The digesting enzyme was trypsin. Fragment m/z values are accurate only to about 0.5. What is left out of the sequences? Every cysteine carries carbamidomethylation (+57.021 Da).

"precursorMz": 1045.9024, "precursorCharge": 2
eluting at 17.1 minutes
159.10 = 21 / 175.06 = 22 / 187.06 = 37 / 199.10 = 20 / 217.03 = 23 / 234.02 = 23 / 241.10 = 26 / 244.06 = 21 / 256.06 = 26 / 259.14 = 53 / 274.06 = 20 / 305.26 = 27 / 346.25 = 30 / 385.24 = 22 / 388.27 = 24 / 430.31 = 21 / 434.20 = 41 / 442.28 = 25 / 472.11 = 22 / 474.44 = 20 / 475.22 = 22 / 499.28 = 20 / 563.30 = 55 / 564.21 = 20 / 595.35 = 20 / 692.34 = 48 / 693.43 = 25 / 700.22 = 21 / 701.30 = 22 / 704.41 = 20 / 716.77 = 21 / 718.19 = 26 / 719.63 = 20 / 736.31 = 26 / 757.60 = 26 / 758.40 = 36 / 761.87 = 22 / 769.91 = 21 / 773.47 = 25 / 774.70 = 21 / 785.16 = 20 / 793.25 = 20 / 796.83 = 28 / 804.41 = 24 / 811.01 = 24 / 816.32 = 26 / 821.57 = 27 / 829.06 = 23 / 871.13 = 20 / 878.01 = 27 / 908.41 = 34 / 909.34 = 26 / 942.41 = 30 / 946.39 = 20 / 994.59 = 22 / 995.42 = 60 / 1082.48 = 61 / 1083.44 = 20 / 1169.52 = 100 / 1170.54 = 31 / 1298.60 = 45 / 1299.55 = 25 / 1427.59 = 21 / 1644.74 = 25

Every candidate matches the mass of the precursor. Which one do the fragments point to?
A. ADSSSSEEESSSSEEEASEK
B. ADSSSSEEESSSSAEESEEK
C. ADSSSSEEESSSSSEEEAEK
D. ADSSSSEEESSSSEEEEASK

The answer is ADSSSSEEESSSSEEEEASK, option D.

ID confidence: 99%
Labelled peaks:
159.10 a_2
187.06 b_2
256.06 b_3-H2O
274.06 b_3
305.26 y_3
430.31 b_5-H2O
434.20 y_4
563.30 y_5
564.21 y_5 13C
692.34 y_6
693.43 y_6 13C
793.25 b_8
804.41 y_7-NH3
908.41 y_8
995.42 y_9
1082.48 y_10
1083.44 y_10 13C
1169.52 y_11
1170.54 y_11 13C
1298.60 y_12
1299.55 y_12 13C
1427.59 y_13